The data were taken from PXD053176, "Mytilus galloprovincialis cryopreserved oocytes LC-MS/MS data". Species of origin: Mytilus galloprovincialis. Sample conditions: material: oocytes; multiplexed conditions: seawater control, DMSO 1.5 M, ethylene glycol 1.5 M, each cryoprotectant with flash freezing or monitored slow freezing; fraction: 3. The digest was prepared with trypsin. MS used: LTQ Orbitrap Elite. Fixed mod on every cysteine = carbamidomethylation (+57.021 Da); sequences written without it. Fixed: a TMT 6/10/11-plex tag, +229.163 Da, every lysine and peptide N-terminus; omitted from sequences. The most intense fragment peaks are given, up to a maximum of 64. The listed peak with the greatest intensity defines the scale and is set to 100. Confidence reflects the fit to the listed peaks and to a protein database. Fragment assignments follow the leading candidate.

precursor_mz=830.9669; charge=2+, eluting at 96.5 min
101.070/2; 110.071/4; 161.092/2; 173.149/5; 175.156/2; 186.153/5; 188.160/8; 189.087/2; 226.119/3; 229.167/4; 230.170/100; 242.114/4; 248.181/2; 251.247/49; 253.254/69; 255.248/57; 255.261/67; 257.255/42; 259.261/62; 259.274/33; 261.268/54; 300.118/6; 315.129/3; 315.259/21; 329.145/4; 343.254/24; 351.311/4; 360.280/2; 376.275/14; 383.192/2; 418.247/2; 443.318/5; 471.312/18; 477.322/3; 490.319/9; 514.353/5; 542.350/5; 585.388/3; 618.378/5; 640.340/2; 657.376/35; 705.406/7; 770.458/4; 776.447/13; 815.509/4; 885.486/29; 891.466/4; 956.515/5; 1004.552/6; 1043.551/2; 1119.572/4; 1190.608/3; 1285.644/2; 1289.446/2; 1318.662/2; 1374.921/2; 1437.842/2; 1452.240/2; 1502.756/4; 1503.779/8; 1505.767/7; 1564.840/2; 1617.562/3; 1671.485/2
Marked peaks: 376.275 y1 | 490.319 y2 | 618.378 y3 | 705.406 y4 | 776.447 y5 | 891.466 y6 | 1004.552 y7 | 1119.572 y8 | 1190.608 y9 | 1318.662 y10 | 343.254 b1 | 471.312 b2 | 542.350 b3 | 657.376 b4 | 770.458 b5 | 885.486 b6 | 956.515 b7 | 1043.551 b8 | 1285.644 b10 | 640.340 b4-NH3 | 315.259 a1 | 443.318 a2 | 514.353 a3 | 315.129 int QAD | 101.070 Imm-Q | 230.170 intact tag
Best candidate: LQADLDASQNK
Assignment confidence: 99%
Calculated mass: 1659.9197 Da
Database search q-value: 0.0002
Protein match: Golgi integral membrane protein 4 (MGAL_10B053528, A0A8B6G398)
Precursor neutral mass: 1659.919 Da